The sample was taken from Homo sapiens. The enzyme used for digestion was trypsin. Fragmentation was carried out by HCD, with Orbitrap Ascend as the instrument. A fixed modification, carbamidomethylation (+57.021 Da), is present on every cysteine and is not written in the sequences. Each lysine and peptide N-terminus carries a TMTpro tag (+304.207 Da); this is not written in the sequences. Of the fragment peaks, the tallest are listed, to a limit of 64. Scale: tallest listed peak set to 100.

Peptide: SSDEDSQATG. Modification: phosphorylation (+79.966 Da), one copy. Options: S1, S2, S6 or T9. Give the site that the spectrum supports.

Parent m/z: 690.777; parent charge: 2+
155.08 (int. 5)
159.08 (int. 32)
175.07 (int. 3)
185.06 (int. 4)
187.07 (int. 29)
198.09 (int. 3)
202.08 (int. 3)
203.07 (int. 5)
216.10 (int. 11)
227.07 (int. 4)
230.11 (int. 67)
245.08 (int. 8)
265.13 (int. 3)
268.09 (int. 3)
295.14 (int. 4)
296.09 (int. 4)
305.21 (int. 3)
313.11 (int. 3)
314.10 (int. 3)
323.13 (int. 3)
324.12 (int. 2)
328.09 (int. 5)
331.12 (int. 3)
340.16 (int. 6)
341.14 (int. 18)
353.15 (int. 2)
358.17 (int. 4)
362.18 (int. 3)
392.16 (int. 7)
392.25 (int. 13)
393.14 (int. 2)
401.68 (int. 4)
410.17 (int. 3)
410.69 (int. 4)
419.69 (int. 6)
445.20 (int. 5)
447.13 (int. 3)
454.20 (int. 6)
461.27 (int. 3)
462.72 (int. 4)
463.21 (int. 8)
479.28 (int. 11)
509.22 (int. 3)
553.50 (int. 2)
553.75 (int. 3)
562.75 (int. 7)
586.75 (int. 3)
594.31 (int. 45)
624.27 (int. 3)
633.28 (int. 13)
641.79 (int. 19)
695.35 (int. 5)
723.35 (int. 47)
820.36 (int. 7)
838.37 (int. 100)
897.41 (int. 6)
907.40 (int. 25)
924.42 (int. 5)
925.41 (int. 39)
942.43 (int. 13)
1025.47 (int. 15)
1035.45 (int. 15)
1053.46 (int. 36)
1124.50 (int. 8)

Site = T9; peptide = SSDEDSQAT[+79.9663]G. b6 at 925.41, b7 at 1053.46 and b8 at 1124.50: consistent with T9, not with S6. b3 at 594.31, b4 at 723.35 and b5 at 838.37 can be explained by T9 but not by S2. Checked against b3 at 594.31, b4 at 723.35 and b5 at 838.37: T9 fits, no fit for S1.

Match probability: 99%
Explained peaks: 328.09 -> y3 +AT[+79.9663]G, 392.25 -> b1 +S, 479.28 -> b2 +S, 594.31 -> b3 +D, 723.35 -> b4 +E, 838.37 -> b5 +D, 925.41 -> b6 +S, 1053.46 -> b7 +Q, 1124.50 -> b8 +A, 159.08 -> y2-H3PO4, 230.11 -> y3-H3PO4, 358.17 -> y4-H3PO4, 445.20 -> y5-H3PO4, 461.27 -> b2-H2O, 820.36 -> b5-H2O, 907.40 -> b6-H2O, 1035.45 -> b7-H2O, 695.35 -> a4, 897.41 -> a6, 1025.47 -> a7, 641.79 -> p-H3PO4^2, 175.07 -> internal-SD-CO, 185.06 -> internal-SD-H2O, 198.09 -> internal-SQ-H2O, 203.07 -> internal-SD, 216.10 -> internal-SQ, 227.07 -> internal-DE-H2O, 245.08 -> internal-DE, 313.11 -> internal-DSQ-H2O, 331.12 -> internal-DSQ, 447.13 -> internal-SDED, 305.21 -> tag ion